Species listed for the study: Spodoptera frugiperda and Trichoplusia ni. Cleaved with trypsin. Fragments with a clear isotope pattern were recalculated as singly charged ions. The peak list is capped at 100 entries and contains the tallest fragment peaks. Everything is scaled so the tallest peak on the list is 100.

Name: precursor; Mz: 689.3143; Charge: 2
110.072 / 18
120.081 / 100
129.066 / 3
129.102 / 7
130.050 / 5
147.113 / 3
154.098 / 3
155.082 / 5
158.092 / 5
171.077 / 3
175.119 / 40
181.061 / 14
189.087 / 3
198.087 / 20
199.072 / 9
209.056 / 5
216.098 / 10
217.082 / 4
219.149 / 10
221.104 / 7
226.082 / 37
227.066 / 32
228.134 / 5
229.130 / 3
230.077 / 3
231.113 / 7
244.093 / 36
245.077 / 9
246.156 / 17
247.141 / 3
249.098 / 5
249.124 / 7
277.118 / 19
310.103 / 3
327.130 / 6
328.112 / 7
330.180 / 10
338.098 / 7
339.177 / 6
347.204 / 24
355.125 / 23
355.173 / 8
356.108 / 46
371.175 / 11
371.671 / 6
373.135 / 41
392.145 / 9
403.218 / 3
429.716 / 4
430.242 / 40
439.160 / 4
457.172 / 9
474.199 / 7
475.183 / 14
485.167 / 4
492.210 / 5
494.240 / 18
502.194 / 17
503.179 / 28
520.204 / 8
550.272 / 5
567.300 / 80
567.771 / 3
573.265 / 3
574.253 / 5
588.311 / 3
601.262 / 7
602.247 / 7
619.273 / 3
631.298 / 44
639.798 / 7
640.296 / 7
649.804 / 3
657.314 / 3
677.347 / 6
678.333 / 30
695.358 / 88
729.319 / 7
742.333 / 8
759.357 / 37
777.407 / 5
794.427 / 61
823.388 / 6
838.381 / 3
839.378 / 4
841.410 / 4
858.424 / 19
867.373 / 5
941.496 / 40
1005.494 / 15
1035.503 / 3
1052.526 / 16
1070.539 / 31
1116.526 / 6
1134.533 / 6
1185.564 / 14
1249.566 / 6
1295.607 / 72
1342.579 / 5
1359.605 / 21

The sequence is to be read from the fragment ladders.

Precursor (2+) at m/z 689.3143: neutral mass 1376.614 Da.

y ladder (C-terminus first), start = water + proton (19.018):
y1 175.119: +156.101 = R
y2 246.156: +71.037 = A
y3 347.204: +101.048 = T
y4 494.240: +147.036 = M(+15.99)
y5 631.298: +137.058 = H
y6 759.357: +128.059 = Q
y7 858.424: +99.067 = V
y8 1005.494: +147.070 = F
y9 1134.533: +129.039 = E
y10 1249.566: +115.033 = D
Interval from the last y ion to the full peptide (MH+): 128.06 = Q

The b series is read from the N-terminus and starts from a proton (1.007):
b2 244.093: +243.086 = tentatively D + Q, or E + N, or G + W, order unknown
b3 373.135: +129.042 = E
b4 520.204: +147.069 = F
b5 619.273: +99.069 = V

With a calculated mass of 1376.614 Da, QDEFVQHM[+15.9949]TAR is the matched peptide.

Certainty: 0.99
Identified fragments: 110.072 -> immonium H, 120.081 -> immonium F, 158.092 -> y1-17, 175.119 -> y1, 216.098 -> a2, 217.082 -> internal-DE-28, 226.082 -> b2-18, 227.066 -> b2-17, 228.134 -> internal-VQ, 229.130 -> y2-17, 244.093 -> b2, 245.077 -> internal-DE, 246.156 -> y2, 249.124 -> internal-EF-28, 277.118 -> internal-EF, 330.180 -> y3-17, 347.204 -> y3, 355.125 -> b3-18, 356.108 -> b3-17, 371.175 -> y6-18(2+), 371.671 -> y6-17(2+), 373.135 -> b3, 392.145 -> internal-DEF, 429.716 -> y7(2+), 430.242 -> y4-64, 492.210 -> a4, 494.240 -> y4, 502.194 -> b4-18, 503.179 -> b4-17, 520.204 -> b4, 567.300 -> y5-64, 567.771 -> y9(2+), 601.262 -> b5-18, 619.273 -> b5, 631.298 -> y5, 657.314 -> prec-64(2+), 695.358 -> y6-64, 729.319 -> b6-18, 742.333 -> y6-17, 759.357 -> y6, 794.427 -> y7-64, 858.424 -> y7, 941.496 -> y8-64, 1005.494 -> y8, 1070.539 -> y9-64, 1116.526 -> y9-18, 1134.533 -> y9, 1185.564 -> y10-64, 1249.566 -> y10